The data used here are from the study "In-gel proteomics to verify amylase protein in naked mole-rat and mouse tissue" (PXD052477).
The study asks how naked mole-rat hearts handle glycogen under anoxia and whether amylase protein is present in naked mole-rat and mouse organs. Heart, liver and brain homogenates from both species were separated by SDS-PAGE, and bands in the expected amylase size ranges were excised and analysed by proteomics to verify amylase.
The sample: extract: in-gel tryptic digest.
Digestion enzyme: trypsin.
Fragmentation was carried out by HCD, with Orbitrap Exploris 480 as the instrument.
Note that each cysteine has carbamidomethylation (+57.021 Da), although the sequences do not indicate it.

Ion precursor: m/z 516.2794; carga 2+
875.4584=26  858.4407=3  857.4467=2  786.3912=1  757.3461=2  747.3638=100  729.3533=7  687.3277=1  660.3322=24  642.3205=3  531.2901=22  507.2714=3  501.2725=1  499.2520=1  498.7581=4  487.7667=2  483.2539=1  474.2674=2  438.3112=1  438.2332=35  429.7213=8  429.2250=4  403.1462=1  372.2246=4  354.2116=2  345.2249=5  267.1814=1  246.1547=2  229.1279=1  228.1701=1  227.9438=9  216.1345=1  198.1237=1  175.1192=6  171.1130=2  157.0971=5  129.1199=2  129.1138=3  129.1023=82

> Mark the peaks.
y1 +R at 175.1192, y2 +A at 246.1547, y3 +V at 345.2249, y4 +E at 474.2674, y5 +G at 531.2901, y6 +E at 660.3322, y7 +S at 747.3638, y8 +K at 875.4584, y8^2+ at 438.2332, y9^2+ +V at 487.7667, b2 +GV at 157.0971, b4 +KS at 372.2246, b5 +E at 501.2725, b7 +GE at 687.3277, b9^2+ +VA at 429.2250, y2-NH3 at 229.1279, y6-H2O at 642.3205, y7-H2O at 729.3533, y8-NH3 at 858.4407, y8-NH3^2+ at 429.7213, b3-H2O at 267.1814, b4-H2O at 354.2116, b5-H2O at 483.2539, a2 at 129.1023, precursor-H2O^2+ at 507.2714, int VA at 171.1130, int KS-H2O at 198.1237, int KS at 216.1345, int VK at 228.1701, int SEGE at 403.1462, Imm-R at 129.1138

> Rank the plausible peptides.
GVKSEGEVAR
Assignment confidence: 99%
Alternatives: -

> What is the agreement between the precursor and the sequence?
A theoretical m/z of 516.2776 puts the error at +3.4 ppm.

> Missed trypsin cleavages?
1 altogether: after K3.

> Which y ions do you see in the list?
y1, y2, y3, y4, y5, y6, y7, y8 and y9.